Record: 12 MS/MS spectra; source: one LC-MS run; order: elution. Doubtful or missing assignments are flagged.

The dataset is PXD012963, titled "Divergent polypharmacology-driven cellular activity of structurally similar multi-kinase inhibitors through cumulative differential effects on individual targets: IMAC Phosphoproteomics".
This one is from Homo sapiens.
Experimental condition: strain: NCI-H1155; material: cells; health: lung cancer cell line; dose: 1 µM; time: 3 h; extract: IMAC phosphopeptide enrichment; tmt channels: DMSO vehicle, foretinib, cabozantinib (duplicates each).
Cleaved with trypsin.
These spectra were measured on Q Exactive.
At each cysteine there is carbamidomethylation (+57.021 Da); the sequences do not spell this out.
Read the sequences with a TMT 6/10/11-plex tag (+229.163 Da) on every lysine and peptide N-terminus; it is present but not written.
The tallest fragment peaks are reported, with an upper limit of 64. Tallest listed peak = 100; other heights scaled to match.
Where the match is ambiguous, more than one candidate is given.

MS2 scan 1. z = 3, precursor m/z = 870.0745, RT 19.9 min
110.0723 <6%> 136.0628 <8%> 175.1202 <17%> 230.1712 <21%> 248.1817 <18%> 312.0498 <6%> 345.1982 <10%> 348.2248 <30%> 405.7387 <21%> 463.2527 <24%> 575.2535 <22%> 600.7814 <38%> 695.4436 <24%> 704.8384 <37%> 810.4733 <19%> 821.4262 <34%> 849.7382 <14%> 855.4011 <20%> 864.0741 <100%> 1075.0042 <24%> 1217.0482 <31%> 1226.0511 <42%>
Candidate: DDDRTPGLHGDCDDDKYR
Estimated confidence: very likely, 90%
Close rivals: n/a
Mods: only the fixed ones
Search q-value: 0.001
From protein: Zinc finger protein-like 1 (ZFPL1, O95159)
Protein's organism: Homo sapiens
Observed mass: 2607.202 Da
Ions assigned:
175.12 → y1
695.44 → y3
348.22 → y3^2+
810.47 → y4
405.74 → y4^2+
463.25 → y5^2+
600.78 → y7^2+
1075.00 → y16^2+
345.20 → b1
575.25 → b3
704.84 → b11^2+
864.07 → prec-18^3+
110.07 → H immonium
230.17 → tag ion

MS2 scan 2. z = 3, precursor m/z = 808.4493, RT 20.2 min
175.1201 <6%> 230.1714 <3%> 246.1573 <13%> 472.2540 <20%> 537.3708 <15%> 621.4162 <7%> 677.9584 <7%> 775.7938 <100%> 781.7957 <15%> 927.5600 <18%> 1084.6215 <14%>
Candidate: KKEPAITSQNS(ph)PEAR
Estimated confidence: likely, 75%
Close rivals: KKEPAITS(ph)QNSPEAR (long shot, 10%); something unlisted (long shot, 15%)
From protein: Transcription elongation factor A protein 1 (TCEA1, P23193)
Protein's organism: Homo sapiens
Observed mass: 2422.326 Da
Ions assigned for the first candidate:
175.12 → y1
246.16 → y2
472.25 → y4
537.37 → b3^2+
621.42 → b5^2+
677.96 → b6^2+
927.56 → b11-98^2+
775.79 → prec-98^3+
230.17 → tag ion

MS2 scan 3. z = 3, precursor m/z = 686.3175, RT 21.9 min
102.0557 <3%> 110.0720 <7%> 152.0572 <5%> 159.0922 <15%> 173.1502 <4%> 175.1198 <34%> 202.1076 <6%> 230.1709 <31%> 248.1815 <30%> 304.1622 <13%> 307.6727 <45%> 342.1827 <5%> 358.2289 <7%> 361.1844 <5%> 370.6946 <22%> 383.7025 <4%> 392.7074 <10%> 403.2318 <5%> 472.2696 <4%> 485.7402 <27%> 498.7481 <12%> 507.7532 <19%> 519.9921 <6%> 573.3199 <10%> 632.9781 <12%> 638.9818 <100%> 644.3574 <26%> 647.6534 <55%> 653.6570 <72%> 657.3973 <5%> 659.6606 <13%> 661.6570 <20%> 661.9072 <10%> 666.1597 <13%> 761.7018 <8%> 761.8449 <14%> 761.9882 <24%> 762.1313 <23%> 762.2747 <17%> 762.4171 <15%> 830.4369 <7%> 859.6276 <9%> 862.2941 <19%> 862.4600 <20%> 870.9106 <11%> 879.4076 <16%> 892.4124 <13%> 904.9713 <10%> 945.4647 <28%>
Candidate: QNTAWDTETS(ph)PRGER
Estimated confidence: near certain, 98%
Close rivals: n/a
Mods: phosphorylation on S10
From protein: Trinucleotide repeat-containing gene 6A protein (TNRC6A, Q8NDV7)
Protein's organism: Homo sapiens
Observed mass: 2055.931 Da
Ions assigned:
175.12 → y1
304.16 → y2
361.18 → y3
307.67 → y5^2+
358.23 → b1
472.27 → b2
573.32 → b3
644.36 → b4
830.44 → b5
945.46 → b6
342.18 → y6-98^2+
392.71 → y7-98^2+
507.75 → y9-98^2+
653.66 → prec-98^3+
102.06 → E immonium
159.09 → W immonium
230.17 → tag ion

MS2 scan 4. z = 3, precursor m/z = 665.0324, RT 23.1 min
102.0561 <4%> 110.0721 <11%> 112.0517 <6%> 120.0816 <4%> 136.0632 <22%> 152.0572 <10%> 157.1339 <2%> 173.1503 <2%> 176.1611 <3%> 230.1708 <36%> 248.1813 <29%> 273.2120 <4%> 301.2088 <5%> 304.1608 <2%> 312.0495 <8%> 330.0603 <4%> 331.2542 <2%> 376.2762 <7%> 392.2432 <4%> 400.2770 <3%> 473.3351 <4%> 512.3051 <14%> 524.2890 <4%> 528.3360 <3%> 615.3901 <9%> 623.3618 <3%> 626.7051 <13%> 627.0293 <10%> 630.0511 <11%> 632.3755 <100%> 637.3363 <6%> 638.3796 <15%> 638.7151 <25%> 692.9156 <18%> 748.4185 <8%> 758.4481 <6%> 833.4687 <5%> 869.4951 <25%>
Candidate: AVAGVMITAS(ph)HNRK
Estimated confidence: likely, 65%
Close rivals: AVAGVMIT(ph)ASHNRK (long shot, 25%)
From protein: Glucose 1,6-bisphosphate synthase (PGM2L1, Q6PCE3)
Protein's organism: Homo sapiens
Observed mass: 1992.075 Da
Ions assigned for the first candidate:
376.28 → y1
392.24 → y4^2+
301.21 → b1
400.28 → b2
528.34 → b4
758.45 → b6
748.42 → y12-98^2+
273.21 → a1
632.38 → prec-98^3+
110.07 → H immonium
230.17 → tag ion

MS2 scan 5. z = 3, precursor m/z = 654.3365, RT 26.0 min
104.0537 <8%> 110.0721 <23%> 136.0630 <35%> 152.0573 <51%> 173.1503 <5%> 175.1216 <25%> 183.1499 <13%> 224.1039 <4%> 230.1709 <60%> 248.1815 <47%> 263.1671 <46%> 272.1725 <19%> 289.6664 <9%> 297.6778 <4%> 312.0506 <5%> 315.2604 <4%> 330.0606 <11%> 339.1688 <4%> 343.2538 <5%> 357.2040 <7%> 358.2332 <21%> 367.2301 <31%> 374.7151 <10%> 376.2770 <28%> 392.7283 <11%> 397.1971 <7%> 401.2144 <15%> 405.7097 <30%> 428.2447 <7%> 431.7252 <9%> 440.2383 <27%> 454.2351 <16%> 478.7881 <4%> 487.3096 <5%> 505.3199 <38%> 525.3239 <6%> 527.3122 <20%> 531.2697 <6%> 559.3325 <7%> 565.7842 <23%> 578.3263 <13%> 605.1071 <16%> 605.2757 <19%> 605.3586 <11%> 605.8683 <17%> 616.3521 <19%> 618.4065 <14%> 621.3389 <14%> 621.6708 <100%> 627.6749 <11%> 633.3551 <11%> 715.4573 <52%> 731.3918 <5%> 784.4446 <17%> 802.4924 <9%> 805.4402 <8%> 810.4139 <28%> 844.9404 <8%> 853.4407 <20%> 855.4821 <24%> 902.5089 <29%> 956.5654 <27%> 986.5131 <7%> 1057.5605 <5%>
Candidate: HPNYS(ph)PPGSPIEK
Estimated confidence: near certain, 99%
Close rivals: n/a
Mods: phosphorylation on S5
From protein: Zinc finger transcription factor Trps1 (TRPS1, Q9UHF7)
Protein's organism: Homo sapiens
Observed mass: 1959.988 Da
Ions assigned:
376.28 → y1
505.32 → y2
618.41 → y3
715.46 → y4
358.23 → y4^2+
802.49 → y5
956.57 → y7
478.79 → y7^2+
527.31 → y8^2+
367.23 → b1
578.33 → b3
289.67 → b3^2+
487.31 → y2-18
810.41 → b5-98
405.71 → b5-98^2+
454.24 → b6-98^2+
531.27 → b8-98^2+
339.17 → internal PPGS
110.07 → H immonium
230.17 → tag ion

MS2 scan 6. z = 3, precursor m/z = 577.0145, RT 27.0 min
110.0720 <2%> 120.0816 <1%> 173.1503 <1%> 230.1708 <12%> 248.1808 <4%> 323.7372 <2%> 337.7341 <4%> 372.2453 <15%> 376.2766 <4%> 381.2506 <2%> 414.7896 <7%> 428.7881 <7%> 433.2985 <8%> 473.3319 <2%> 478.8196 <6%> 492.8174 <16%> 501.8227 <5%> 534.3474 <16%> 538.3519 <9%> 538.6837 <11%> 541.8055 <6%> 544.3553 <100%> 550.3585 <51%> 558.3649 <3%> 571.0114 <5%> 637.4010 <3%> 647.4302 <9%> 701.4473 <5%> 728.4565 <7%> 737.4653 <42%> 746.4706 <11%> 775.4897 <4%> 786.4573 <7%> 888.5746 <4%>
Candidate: SKS(ph)LQLTGK
Estimated confidence: very likely, 85%
Close rivals: S(ph)KSLQLTGK (long shot, 15%)
Mods: phosphorylation on S3
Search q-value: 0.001
From protein: SUN domain-containing ossification factor (SUCO, Q9UBS9)
Protein's organism: Homo sapiens
Observed mass: 1728.022 Da
Ions assigned for the first candidate:
376.28 → y1
433.30 → y2
534.35 → y3
647.43 → y4
775.49 → y5
888.57 → y6
337.73 → b2^2+
541.81 → b5^2+
372.25 → b3-98^2+
428.79 → b4-98^2+
492.82 → b5-98^2+
544.36 → prec-98^3+
571.01 → prec-18^3+
230.17 → tag ion

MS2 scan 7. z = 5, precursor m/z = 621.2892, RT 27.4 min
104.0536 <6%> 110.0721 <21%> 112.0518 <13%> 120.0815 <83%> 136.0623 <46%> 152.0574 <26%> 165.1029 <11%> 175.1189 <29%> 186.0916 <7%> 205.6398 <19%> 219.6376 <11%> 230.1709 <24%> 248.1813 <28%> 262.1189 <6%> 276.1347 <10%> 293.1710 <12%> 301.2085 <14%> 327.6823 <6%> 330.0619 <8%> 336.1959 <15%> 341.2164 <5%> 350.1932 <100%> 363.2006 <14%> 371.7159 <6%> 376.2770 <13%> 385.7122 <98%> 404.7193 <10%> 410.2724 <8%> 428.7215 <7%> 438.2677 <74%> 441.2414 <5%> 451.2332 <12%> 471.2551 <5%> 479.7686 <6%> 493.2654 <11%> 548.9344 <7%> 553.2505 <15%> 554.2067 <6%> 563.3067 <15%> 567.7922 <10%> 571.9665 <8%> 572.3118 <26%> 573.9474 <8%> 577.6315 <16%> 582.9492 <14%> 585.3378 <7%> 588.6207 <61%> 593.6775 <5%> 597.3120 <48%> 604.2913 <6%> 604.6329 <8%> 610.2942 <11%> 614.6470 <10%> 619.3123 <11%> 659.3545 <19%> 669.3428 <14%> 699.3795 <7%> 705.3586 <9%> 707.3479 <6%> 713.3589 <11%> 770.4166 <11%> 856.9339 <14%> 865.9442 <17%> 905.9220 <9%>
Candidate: AHFNAMFQPSS(ph)PTRRPGFS(ph)PTSHR
Estimated confidence: toss-up, 50%
Close rivals: AHFNAMFQPS(ph)SPTRRPGFS(ph)PTSHR (long shot, 15%); AHFNAMFQPSSPT(ph)RRPGFS(ph)PTSHR (long shot, 10%); AHFNAMFQPS(ph)S(ph)PTRRPGFSPTSHR (long shot, 5%); something unlisted (long shot, 20%)
From protein: General transcription factor 3C polypeptide 2 (GTF3C2, Q8WUA4)
Protein's organism: Homo sapiens
Observed mass: 3101.410 Da
Ions assigned for the first candidate:
175.12 → y1
597.31 → y5
301.21 → b1
438.27 → b2
219.64 → b2^2+
585.34 → b3
293.17 → b3^2+
699.38 → b4
350.19 → b4^2+
770.42 → b5
385.71 → b5^2+
451.23 → b6^2+
410.27 → a2
262.12 → internal FN
276.13 → internal FQ
104.05 → M immonium
110.07 → H immonium
120.08 → F immonium
230.17 → tag ion

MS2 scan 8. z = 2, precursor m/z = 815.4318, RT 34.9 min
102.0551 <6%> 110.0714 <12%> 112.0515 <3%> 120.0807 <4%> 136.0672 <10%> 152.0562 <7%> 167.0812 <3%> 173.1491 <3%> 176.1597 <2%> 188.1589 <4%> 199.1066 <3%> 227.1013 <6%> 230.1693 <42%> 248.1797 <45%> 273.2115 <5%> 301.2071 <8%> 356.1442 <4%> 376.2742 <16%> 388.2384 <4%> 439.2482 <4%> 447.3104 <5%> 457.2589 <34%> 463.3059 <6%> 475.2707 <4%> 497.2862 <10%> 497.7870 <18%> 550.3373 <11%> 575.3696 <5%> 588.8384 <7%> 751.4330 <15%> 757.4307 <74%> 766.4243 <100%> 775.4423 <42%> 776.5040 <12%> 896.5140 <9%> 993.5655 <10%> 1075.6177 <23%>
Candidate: ASS(ph)PSDIISSK
Estimated confidence: very likely, 95%
Close rivals: n/a
Mods: phosphorylation on S3
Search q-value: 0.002
From protein: Zinc finger protein 608 (ZNF608, Q9ULD9)
Protein's organism: Homo sapiens
Observed mass: 1628.849 Da
Ions assigned:
376.27 → y1
463.31 → y2
550.34 → y3
776.50 → y5
1075.62 → y8
301.21 → b1
388.24 → b2
457.26 → b3-98
273.21 → a1
230.17 → tag ion

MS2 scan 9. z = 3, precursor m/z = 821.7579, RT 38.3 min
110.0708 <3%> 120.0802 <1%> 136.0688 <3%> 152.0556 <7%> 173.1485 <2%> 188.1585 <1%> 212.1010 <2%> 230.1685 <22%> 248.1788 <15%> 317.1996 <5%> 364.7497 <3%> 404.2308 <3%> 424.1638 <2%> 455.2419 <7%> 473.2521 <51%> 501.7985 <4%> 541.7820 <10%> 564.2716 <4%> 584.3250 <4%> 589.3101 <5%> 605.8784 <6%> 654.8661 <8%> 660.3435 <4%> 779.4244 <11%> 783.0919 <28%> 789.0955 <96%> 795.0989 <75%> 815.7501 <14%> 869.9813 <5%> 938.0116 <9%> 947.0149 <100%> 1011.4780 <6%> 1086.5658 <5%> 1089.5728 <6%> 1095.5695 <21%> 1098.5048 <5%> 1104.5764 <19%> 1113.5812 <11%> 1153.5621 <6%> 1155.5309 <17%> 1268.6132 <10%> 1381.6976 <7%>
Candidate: SSS(ph)PGKLLGSGYGGLTGGSSR
Estimated confidence: near certain, 99%
Close rivals: n/a
Mods: phosphorylation on S3
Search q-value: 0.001
From protein: CLIP-associating protein 1 (CLASP1, Q7Z460)
Protein's organism: Homo sapiens
Observed mass: 2462.252 Da
Ions assigned:
564.27 → y6
1011.48 → y11
1098.50 → y12
1155.53 → y13
1268.61 → y14
1381.70 → y15
869.98 → y16^2+
947.01 → y18^2+
317.20 → b1
404.23 → b2
541.78 → b6^2+
654.87 → b8^2+
938.01 → y18-18^2+
473.25 → b3-98
605.88 → b8-98^2+
789.10 → prec-98^3+
815.75 → prec-18^3+
230.17 → tag ion

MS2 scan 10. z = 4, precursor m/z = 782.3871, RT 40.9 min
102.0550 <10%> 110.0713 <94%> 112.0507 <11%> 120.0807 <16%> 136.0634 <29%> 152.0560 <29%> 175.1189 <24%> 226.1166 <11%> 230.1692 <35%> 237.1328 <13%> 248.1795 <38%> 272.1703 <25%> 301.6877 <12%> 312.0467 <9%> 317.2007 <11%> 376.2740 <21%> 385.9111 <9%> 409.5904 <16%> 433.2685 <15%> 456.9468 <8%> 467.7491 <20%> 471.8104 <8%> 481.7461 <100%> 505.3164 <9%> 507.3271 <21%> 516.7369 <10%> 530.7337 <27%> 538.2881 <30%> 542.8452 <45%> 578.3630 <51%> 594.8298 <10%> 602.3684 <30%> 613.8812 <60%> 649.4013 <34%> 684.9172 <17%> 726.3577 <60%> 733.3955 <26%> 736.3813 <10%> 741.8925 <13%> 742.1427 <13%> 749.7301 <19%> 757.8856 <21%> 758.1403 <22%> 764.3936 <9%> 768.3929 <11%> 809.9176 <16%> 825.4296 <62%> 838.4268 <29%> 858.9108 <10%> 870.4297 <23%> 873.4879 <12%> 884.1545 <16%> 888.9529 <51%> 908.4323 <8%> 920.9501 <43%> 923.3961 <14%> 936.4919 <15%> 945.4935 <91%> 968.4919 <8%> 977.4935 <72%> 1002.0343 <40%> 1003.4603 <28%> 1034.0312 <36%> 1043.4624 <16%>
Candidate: SPS(ph)AGDVHILTGFAKPM(ox)DIYCHR
Estimated confidence: toss-up, 60%
Close rivals: S(ph)PSAGDVHILTGFAKPM(ox)DIYCHR (long shot, 30%)
From protein: Phosphatidylinositide phosphatase SAC2 (INPP5F, Q9Y2H2)
Protein's organism: Homo sapiens
Observed mass: 3125.519 Da
Ions assigned for the first candidate:
175.12 → y1
768.39 → y10^2+
870.43 → y12^2+
920.95 → y13^2+
977.49 → y14^2+
1034.03 → y15^2+
317.20 → b1
923.40 → b7
530.73 → b8^2+
1043.46 → y8-64
736.38 → y10-64^2+
838.43 → y12-64^2+
888.95 → y13-64^2+
945.49 → y14-64^2+
968.49 → y14-18^2+
726.36 → b6-98
825.43 → b7-98
481.75 → b8-98^2+
538.29 → b9-98^2+
594.83 → b10-98^2+
1002.03 → b15-17^2+
757.89 → prec-98^4+
237.13 → internal VH
110.07 → H immonium
120.08 → F immonium
230.17 → tag ion
758.14 → prec-98^4+ isotope

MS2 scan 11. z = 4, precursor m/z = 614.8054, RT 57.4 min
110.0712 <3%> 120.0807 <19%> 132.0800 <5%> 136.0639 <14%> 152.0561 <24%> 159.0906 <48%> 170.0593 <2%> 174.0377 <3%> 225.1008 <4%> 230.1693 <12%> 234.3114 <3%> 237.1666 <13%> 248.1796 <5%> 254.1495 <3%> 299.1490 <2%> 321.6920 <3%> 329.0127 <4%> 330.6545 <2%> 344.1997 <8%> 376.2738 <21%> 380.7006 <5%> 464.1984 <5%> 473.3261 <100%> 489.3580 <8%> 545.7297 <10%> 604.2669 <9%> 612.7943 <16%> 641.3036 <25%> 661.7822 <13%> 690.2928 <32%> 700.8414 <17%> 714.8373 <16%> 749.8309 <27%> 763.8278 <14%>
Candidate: RSSS(ph)MSYVDGFIGTWPK
Estimated confidence: long shot, 35%
Close rivals: RSS(ph)SMSYVDGFIGTWPK (long shot, 25%); RS(ph)SSMSYVDGFIGTWPK (long shot, 20%); RSSSMS(ph)YVDGFIGTWPK (long shot, 5%)
From protein: Calmodulin-regulated spectrin-associated protein 2 (CAMSAP2, Q08AD1)
Protein's organism: Homo sapiens
Observed mass: 2455.192 Da
Ions assigned for the first candidate:
376.27 → y1
473.33 → y2
237.17 → y2^2+
604.27 → b8^2+
661.78 → b9^2+
690.29 → b10^2+
763.83 → b11^2+
321.69 → y3-17^2+
380.70 → b5-98^2+
464.20 → b6-18^2+
545.73 → b7-18^2+
612.79 → b9-98^2+
641.30 → b10-98^2+
714.84 → b11-98^2+
120.08 → F immonium
159.09 → W immonium
230.17 → tag ion

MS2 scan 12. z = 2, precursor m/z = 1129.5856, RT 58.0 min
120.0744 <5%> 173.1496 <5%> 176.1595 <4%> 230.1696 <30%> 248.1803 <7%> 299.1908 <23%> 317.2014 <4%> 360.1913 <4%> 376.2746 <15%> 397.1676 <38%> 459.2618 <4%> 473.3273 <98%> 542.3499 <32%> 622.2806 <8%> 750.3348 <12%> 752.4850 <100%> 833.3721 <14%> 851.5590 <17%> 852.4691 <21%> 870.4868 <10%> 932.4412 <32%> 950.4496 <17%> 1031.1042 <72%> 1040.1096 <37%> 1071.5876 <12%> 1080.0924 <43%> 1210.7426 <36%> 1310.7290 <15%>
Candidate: S(ph)PQQTVPYVVPLS(ph)PK
Estimated confidence: near certain, 99%
Close rivals: n/a
Mods: phosphorylation on S1 and phosphorylation on S13
From protein: Sex comb on midleg-like protein 2 (SCML2, Q9UQR0)
Protein's organism: Homo sapiens
Observed mass: 2257.157 Da
Ions assigned:
376.27 → y1
473.33 → y2
397.17 → b1
622.28 → b3
750.33 → b4
950.45 → b6
542.35 → y3-98
752.49 → y5-98
851.56 → y6-98
1210.74 → y9-98
833.37 → b5-18
852.47 → b6-98
932.44 → b6-18
1310.73 → b10-98
360.19 → internal VPY
459.26 → internal VPYV
230.17 → tag ion